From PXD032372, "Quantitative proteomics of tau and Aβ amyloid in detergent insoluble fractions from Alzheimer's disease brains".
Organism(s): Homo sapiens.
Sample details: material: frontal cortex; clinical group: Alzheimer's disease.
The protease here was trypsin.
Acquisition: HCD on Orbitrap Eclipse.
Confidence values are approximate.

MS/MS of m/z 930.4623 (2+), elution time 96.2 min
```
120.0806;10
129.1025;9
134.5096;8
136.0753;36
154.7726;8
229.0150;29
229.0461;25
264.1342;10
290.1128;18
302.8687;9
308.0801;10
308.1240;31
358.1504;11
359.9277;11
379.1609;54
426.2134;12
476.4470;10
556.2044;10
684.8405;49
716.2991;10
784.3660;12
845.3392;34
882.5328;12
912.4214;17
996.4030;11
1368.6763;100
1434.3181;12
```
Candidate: GSYAIPGDC(+57.02)GPPLSDLLK
Estimated probability: 60%
Not ruled out: another sequence or form (prob. 40%)
Observed mass: 1858.910 Da
Peaks accounted for: 882.53 (y8); 1368.68 (y13); 684.84 (y13 2+); 308.12 (b3); 379.16 (b4); 129.10 (y1-H2O); 290.11 (b3-H2O); 136.08 (immonium Y)